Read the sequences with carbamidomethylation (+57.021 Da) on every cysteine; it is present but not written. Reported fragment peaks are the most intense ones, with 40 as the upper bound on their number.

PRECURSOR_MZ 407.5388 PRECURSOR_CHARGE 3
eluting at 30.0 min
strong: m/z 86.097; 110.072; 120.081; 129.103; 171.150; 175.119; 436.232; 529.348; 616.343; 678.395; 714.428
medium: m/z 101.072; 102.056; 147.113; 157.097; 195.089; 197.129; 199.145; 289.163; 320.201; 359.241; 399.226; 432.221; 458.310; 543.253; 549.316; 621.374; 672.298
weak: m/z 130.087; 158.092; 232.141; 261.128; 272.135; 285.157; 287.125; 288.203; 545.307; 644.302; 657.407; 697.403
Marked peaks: 86.097 -> imm. L/I | 101.072 -> imm. Q | 102.056 -> a1+ | 120.081 -> imm. F | 158.092 -> y1-NH3+ | 175.119 -> y1+ | 272.135 -> y2-NH3+ | 289.163 -> y2+ | 436.232 -> y3+ | 543.253 -> b4+ | 549.316 -> y4+ | 644.302 -> a5+ | 672.298 -> b5+
Rank 1: EREQELFNR
Confidence: secure, 99%
Also possible: -
PTMs: none; Formula: C51H81N17O18; Mass error: +0.0 ppm; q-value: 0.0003; Protein match: RNA polymerase-associated protein RTF1 homolog (RTF1, Q92541); Taxon: Homo sapiens; Precursor neutral mass: 1219.595 Da; Order not fixed by the main ion series: E1-Q4
Likely interfering peptide: VGQAVALR (2+), giving 157.097 -> b2+ | 285.157 -> b3+ | 288.203 -> y2+ | 359.241 -> y3+ | 458.310 -> y4+ | 529.348 -> y5+ | 657.407 -> y6+ | 714.428 -> y7+

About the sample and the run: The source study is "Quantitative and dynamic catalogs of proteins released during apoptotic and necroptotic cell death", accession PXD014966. The sample material stems from Homo sapiens. Sample details: time: 3 h; method: label-free. Enzymatic digestion was performed using trypsin. Fragmentation by HCD.